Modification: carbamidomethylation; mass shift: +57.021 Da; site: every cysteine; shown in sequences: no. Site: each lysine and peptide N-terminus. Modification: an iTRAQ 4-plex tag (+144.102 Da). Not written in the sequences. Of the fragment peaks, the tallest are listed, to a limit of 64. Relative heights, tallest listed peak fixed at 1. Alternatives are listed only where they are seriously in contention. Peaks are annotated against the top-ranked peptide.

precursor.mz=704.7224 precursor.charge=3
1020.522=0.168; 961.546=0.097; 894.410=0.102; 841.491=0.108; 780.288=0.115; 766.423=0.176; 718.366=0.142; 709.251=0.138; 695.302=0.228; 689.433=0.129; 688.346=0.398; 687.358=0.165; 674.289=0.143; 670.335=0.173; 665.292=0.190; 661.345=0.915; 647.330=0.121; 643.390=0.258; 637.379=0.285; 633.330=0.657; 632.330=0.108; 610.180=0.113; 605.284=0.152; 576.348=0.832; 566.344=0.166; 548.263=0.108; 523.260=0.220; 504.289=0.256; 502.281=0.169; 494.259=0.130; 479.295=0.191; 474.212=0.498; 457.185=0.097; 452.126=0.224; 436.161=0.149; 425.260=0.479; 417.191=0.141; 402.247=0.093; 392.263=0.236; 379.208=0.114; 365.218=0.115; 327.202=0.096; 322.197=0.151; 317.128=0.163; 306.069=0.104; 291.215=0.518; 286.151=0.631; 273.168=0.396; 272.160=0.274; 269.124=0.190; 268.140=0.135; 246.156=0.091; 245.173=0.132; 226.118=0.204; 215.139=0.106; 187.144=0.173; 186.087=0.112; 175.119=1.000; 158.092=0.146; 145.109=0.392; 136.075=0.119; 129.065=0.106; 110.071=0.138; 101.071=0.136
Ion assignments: 576.348 = y4, 291.215 = y1, 273.168 = b1, 145.109 = whole tag, 637.379 = b5, 392.263 = y2, 479.295 = y3, 766.423 = b6, 1020.522 = b9-H2O, 566.344 = b4, 101.071 = Q immonium, 245.173 = a1, 494.259 = int(PPVAE), 689.433 = y5, 365.218 = int(PPVA), 961.546 = y8
Best hit: QPPVAEQGSLSGQLPSTK
Match confidence: 0.99
PTMs: only the fixed ones; Elemental formula: C86[13C]6H154N24[15N]2O30; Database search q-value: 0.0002; Organism: Mus musculus; Measured neutral mass: 2111.145 Da; Order taken from the database: P2-V4, Q7-L10, S11-Q13

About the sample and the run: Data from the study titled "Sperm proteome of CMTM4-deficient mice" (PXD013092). Sample species: Mus musculus. The sample: material: sperm; itraq mix: Cmtm4 knockout and wild type. Peptides were generated by digestion with trypsin. Acquisition instrument: Q Exactive.